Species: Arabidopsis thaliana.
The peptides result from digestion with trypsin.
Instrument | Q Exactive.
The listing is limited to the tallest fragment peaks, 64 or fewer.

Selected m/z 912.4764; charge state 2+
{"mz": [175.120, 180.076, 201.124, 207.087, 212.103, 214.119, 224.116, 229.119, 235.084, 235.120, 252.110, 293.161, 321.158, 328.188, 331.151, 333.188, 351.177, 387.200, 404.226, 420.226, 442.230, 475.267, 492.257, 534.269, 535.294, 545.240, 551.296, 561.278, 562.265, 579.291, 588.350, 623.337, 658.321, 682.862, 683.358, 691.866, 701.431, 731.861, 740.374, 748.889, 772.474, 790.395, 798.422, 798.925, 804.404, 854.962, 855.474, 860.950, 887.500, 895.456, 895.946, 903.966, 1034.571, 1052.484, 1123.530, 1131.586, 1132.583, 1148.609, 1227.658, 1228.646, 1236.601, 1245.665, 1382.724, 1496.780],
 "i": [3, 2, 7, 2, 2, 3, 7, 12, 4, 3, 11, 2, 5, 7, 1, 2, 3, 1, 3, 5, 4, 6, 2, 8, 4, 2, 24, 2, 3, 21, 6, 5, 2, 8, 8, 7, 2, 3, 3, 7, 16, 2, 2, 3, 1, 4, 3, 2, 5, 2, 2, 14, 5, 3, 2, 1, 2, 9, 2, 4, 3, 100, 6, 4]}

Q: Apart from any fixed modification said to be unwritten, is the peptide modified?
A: The answer is no.

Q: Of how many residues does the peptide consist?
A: Length: 17 residues.

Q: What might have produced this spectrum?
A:
* DLVNHPNFDAIIAAGTR | confident

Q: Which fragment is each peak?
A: 175.12 (y1), 333.19 (y3), 404.23 (y4), 475.27 (y5), 588.35 (y6), 701.43 (y7), 772.47 (y8), 887.50 (y9), 1034.57 (y10), 1148.61 (y11), 1245.67 (y12), 623.34 (y12++), 1382.72 (y13), 691.87 (y13++), 1496.78 (y14), 748.89 (y14++), 798.42 (y15++), 854.96 (y16++), 229.12 (b2), 328.19 (b3), 442.23 (b4), 579.29 (b5), 790.40 (b7), 1052.48 (b9), 1123.53 (b10), 562.27 (b10++), 1236.60 (b11), 387.20 (y4-NH3), 1131.59 (y11-NH3), 1227.66 (y12-H2O), 1228.65 (y12-NH3), 682.86 (y13-H2O++), 683.36 (y13-NH3++), 740.37 (y14-NH3++), 561.28 (b5-H2O), 201.12 (a2), 551.30 (a5), 903.97 (parent-NH3++), 212.10 (int PN), 214.12 (int VN), 224.12 (int NH-CO), 235.12 (int HP), 252.11 (int NH), 351.18 (int VNH), 545.24 (int PNFDA), 658.32 (int PNFDAI), 798.93 (y15++ 13C), 1132.58 (y11-NH3 13C)

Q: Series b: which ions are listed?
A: b2, b3, b4, b5, b7, b9, b10 and b11.

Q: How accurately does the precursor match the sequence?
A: The mass error is +3.1 ppm, as the calculated m/z is 912.4736.